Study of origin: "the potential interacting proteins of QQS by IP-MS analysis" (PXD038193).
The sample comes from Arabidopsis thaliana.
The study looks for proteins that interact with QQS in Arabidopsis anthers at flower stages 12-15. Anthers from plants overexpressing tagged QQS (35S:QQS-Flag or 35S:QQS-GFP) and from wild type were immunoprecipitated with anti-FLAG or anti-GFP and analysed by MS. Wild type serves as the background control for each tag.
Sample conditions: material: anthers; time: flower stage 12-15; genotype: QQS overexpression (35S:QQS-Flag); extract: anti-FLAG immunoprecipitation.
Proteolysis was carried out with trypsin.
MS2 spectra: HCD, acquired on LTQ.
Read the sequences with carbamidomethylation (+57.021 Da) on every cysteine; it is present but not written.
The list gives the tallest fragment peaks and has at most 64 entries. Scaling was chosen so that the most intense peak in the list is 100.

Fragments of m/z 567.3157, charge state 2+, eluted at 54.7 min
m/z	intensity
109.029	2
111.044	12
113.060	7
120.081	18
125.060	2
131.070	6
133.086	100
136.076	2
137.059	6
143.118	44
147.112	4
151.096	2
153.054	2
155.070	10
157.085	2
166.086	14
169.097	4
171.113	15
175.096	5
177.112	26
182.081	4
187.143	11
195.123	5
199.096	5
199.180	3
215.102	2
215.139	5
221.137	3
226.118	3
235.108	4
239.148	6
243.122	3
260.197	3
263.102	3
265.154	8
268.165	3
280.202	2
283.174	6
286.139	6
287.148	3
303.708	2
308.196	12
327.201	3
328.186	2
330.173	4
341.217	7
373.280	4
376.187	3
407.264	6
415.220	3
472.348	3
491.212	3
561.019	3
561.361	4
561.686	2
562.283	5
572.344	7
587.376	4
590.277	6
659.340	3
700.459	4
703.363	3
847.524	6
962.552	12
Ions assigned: 166.086 (y1), 265.154 (y2), 572.344 (y5), 215.139 (b2), 415.220 (b4), 562.283 (b5), 659.340 (b6), 187.143 (a2), 120.081 (imm(F))
Best candidate: TIEAFPPIVF
Chance of being right: 85%
Also possible: another sequence or form 15%
Modifications: none
Formula: C57H84N10O14
Precursor mass error: -0.0 ppm
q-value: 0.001
Precursor neutral mass: 1132.617 Da
Peptide ends: one end was not made by the enzyme
Order not fixed by the main ion series: T1-I2, E3-A4, P7-I8